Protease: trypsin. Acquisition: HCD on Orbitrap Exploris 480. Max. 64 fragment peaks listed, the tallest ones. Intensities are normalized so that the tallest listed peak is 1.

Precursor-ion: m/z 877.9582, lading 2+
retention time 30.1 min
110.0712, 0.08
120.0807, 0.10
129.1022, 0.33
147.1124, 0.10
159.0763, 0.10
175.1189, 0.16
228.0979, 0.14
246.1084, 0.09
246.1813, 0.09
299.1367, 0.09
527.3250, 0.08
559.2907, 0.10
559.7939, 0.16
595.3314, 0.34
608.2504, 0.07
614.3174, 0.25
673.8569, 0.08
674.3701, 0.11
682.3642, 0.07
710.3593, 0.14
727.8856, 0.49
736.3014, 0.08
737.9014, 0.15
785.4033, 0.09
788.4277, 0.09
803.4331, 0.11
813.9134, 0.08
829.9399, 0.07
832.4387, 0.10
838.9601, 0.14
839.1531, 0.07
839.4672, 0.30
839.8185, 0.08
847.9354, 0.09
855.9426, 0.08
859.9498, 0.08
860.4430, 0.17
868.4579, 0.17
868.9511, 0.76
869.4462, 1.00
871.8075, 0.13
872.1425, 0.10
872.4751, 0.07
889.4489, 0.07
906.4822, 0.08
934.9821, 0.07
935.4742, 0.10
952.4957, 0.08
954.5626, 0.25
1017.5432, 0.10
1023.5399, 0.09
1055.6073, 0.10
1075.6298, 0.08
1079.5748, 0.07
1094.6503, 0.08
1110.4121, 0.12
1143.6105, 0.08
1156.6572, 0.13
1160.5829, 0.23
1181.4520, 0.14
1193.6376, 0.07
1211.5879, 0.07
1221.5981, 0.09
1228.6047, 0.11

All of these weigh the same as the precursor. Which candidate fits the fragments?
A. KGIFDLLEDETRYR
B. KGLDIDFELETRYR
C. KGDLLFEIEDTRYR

The peptide is KGDLLFEIEDTRYR (C).

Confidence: 99%
Interpreted peaks:
mz,ion
120.0807,imm F
175.1189,y1
527.3250,b5
595.3314,y4
710.3593,y5
727.8856,y11^2
785.4033,y12^2
803.4331,b7
813.9134,y13^2
868.9511,precursor-18^2
869.4462,precursor-17^2
935.4742,y7-17
952.4957,y7
1160.5829,b10
1211.5879,y9-17
1228.6047,y9
Likely interfering peptide: DVRNYLAGKLTDKTTPAEALQVVK, 3+, precursor 877.49. Ions: y1 147.1124, y2 246.1813, b7 832.4387, y9 954.5626, y10 1055.6073, y11 1156.6572